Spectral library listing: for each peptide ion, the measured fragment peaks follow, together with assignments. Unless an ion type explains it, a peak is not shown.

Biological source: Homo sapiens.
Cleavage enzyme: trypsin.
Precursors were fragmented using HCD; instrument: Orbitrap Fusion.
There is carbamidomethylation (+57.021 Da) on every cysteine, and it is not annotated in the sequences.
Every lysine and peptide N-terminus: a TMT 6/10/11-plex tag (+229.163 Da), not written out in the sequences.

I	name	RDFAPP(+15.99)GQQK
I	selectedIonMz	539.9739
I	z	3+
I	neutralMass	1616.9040
m/z intensity assignment
251.152 1.000 b(2)²⁺
230.170 0.809 whole tag
802.461 0.799 y(5)
408.730 0.672 b(5)²⁺
376.275 0.604 y(1)
702.379 0.511 b(4)-NH3
719.401 0.511 b(4)
689.412 0.463 y(4)
691.406 0.441 a(4)
504.335 0.377 y(2)
450.260 0.347 y(6)²⁺
360.201 0.324 b(4)²⁺
631.336 0.324 b(3)-NH3
401.733 0.318 y(5)²⁺
484.271 0.253 b(2)-NH3
324.687 0.236 b(3)²⁺
648.366 0.194 b(3)
632.385 0.184 y(3)
487.304 0.162 y(2)-NH3
557.792 0.162 b(8)²⁺
299.134 0.157 int. P(+15.99)GQ
534.297 0.153 precursor-NH3³⁺
465.256 0.152 b(6)²⁺
501.296 0.145 b(2)
899.510 0.123 y(6)
120.081 0.110 F immonium
393.222 0.100 y(5)-NH3²⁺
958.531 0.097 a(7)
386.271 0.088 b(1)
672.385 0.085 y(4)-NH3
396.185 0.082 int. PP(+15.99)GQ
621.824 0.067 b(9)²⁺
986.527 0.060 b(7)
615.365 0.055 y(3)-NH3
Confidence: probable

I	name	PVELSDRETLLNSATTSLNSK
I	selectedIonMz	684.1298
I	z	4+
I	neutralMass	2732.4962
m/z intensity assignment
577.349 1.000 y(3)
741.920 0.585 b(11)²⁺
798.943 0.548 b(12)²⁺
463.307 0.515 y(2)
842.458 0.465 b(13)²⁺
230.170 0.433 whole tag
878.482 0.360 b(14)²⁺ iso1
376.275 0.343 y(1)
833.452 0.290 b(13)-H2O²⁺
560.324 0.271 y(3)-NH3
877.975 0.265 b(14)²⁺
690.432 0.224 y(4)
777.463 0.215 y(5)
628.836 0.163 b(9)²⁺
919.495 0.143 b(15)-H2O²⁺
555.333 0.136 b(3)
928.502 0.117 b(15)²⁺
869.466 0.104 b(14)-NH3²⁺
559.344 0.101 y(3)-H2O
1013.532 0.081 b(17)-H2O²⁺
184.071 0.076 int. NS-H2O
673.404 0.070 y(4)-NH3
868.968 0.069 b(14)-H2O²⁺
426.289 0.066 b(2)
202.081 0.064 int. NS
970.506 0.061 b(16)-NH3²⁺
228.134 0.060 int. LN
970.019 0.050 b(16)-H2O²⁺
Confidence: confident